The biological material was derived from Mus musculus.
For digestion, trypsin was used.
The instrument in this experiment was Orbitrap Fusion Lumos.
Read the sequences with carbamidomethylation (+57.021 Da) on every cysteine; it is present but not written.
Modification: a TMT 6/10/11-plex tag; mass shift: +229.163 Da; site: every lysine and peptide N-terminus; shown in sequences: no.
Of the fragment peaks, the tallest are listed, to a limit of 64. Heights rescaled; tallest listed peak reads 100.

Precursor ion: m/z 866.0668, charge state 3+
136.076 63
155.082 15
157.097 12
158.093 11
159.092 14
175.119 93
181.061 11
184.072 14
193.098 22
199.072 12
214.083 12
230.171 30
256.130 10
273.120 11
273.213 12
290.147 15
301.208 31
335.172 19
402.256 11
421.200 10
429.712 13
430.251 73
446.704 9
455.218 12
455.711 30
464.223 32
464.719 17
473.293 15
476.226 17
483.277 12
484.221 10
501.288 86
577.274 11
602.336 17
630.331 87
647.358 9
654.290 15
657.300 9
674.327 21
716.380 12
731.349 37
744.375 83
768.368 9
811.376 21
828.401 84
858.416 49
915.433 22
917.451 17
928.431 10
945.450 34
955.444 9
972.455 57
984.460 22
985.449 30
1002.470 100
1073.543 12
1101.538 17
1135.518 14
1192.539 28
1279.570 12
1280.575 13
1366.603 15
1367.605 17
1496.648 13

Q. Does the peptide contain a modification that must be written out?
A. No, none to report.

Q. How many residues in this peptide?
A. Its length is 23 residues.

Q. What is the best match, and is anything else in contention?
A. AEAENNSGVESSGYGSPGPTWDR
Probability: 99%
Also possible: none in contention

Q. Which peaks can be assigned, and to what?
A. y1 +R at 175.119; y2 +D at 290.147; y3 +W at 476.226; y4 +T at 577.274; y5 +P at 674.327; y6 +G at 731.349; y7 +P at 828.401; y8 +S at 915.433; y9 +G at 972.455; y10 +Y at 1135.518; y11 +G at 1192.539; y12 +S at 1279.570; y13 +S at 1366.603; b1 +A at 301.208; b2 +E at 430.251; b3 +A at 501.288; b4 +E at 630.331; b5 +N at 744.375; b6 +N at 858.416; b7 +S at 945.450; b8 +G at 1002.470; b9 +V at 1101.538; y1-NH3 at 158.093; y2-NH3 at 273.120; y5-NH3 at 657.300; y7-NH3 at 811.376; b3-H2O at 483.277; b7-NH3 at 928.431; b8-H2O at 984.460; b8-NH3 at 985.449; a1 at 273.213; a2 at 402.256; a3 at 473.293; a4 at 602.336; a5 at 716.380; a7 at 917.451; a9 at 1073.543; int PG at 155.082; int GV at 157.097; int GPT at 256.130; int PGPTWD at 654.290; Y immonium at 136.076; W immonium at 159.092; whole tag at 230.171; y12 isotope at 1280.575; y13 isotope at 1367.605

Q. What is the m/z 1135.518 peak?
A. That's y10 at m/z 1135.518, in other words the last 10 residues (YGSPGPTWDR), charge 1+.

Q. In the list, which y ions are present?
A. y1, y2, y3, y4, y5, y6, y7, y8, y9, y10, y11, y12 and y13.